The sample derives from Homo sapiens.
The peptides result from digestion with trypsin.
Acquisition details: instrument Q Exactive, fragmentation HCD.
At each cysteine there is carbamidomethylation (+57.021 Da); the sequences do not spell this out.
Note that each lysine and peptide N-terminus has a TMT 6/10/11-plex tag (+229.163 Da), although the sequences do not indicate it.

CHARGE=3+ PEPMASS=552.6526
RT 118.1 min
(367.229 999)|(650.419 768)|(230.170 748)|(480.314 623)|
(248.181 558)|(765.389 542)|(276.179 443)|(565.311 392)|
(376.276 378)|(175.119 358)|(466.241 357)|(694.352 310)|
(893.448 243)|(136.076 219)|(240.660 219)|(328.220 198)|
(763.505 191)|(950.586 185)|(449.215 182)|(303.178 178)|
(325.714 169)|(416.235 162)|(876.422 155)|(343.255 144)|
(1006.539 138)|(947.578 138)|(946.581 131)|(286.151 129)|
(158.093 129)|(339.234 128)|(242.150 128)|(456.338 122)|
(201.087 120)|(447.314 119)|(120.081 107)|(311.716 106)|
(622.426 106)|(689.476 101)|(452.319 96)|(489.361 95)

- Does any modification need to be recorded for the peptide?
  The answer is no.

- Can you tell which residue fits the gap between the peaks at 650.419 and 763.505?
  The spacing comes out at 113.086. That corresponds to leucine or isoleucine (L/I), residue mass 113.084.

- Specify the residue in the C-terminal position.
  Residue: arginine (R).

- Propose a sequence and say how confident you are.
  HIAVLQAEVYGAR [very high]

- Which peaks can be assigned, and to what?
  b1: 367.23
b4: 650.42
intact tag: 230.17
b2: 480.31
y7: 765.39
b3++: 276.18
y5: 565.31
y1: 175.12
y4: 466.24
y6: 694.35
y8: 893.45
imm. Y: 136.08
b2++: 240.66
b5: 763.51
y4-NH3: 449.22
y3: 303.18
b4++: 325.71
y8-NH3: 876.42
y9: 1006.54
y3-NH3: 286.15
y1-NH3: 158.09
a1: 339.23
internal-LQ: 242.15
internal-AE: 201.09
a4: 622.43
a2: 452.32

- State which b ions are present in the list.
  b1, b2, b3, b4 and b5.

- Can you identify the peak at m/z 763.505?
  That peak, m/z 763.505, is b5: the first 5 residues (HIAVL), charge 1+.

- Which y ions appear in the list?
  y1, y3, y4, y5, y6, y7, y8 and y9.

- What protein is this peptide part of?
  Golgi-associated PDZ and coiled-coil motif-containing protein (GOPC, Q9HD26), residues 192 to 204.